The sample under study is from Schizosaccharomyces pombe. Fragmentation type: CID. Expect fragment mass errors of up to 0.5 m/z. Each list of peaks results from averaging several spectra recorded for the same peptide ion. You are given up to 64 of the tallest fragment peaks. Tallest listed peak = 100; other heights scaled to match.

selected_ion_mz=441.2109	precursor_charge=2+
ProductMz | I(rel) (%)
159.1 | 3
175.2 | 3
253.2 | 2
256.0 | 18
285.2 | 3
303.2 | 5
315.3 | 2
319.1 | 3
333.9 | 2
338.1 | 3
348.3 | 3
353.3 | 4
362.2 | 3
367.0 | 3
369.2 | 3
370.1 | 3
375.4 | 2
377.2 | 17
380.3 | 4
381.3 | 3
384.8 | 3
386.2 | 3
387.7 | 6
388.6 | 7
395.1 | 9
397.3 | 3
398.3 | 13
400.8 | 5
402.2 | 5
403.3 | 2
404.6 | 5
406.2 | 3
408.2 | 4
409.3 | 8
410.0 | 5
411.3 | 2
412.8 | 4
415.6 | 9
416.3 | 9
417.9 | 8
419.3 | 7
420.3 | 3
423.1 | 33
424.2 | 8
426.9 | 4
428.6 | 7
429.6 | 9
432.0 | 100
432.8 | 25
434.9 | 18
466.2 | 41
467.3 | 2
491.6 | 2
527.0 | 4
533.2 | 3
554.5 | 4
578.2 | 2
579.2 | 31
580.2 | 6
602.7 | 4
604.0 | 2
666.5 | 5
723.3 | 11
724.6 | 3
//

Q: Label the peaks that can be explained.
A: {"159.1": "b2", "175.2": "y1", "285.2": "b4-H2O", "303.2": "b4", "398.3": "b5-H2O", "409.3": "y3", "416.3": "b5", "432.0": "precursor-H2O^2", "466.2": "y4", "467.3": "y4 13C", "579.2": "y5", "580.2": "y5 13C", "723.3": "y7"}

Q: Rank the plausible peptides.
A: TGGSLGM[Oxidation]SR, probability 0.99

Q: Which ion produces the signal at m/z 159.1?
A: Ion b2 is the peak at m/z 159.1: the first 2 residues (TG), charge 1+.

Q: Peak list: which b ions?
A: b2, b4 and b5.